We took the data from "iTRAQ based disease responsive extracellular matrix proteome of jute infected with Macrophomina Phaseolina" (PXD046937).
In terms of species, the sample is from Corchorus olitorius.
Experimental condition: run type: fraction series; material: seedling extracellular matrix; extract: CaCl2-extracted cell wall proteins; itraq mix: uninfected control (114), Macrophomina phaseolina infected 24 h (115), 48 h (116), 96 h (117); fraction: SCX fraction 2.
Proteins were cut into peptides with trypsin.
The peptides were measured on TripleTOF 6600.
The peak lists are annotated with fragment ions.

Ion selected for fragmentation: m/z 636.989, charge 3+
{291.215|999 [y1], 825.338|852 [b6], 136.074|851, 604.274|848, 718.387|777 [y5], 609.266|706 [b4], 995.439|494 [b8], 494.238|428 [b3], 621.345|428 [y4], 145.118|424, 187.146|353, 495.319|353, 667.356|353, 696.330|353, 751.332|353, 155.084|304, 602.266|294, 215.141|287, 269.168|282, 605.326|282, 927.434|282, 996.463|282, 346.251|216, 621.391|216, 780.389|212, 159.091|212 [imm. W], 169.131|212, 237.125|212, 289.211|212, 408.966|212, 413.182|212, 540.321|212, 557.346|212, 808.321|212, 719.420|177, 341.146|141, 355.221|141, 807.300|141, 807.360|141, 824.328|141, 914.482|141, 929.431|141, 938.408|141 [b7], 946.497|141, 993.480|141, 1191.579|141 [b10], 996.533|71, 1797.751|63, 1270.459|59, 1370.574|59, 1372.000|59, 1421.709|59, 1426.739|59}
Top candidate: (+144.10)-SFDDSELGPVPSGWK(+144.10), probability 0.99
Mods: an iTRAQ 4-plex tag on the N-terminus and an iTRAQ 4-plex tag on K15
Formula: C81[13C]6H129N19[15N]2O27
Theoretical neutral mass: 1907.9509 Da
Bond coverage: 8 of 14
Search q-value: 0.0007
Precursor neutral mass: 1907.945 Da
Stretches of unproven order: S1-D3, S5-E6, P9-V10, S12-W14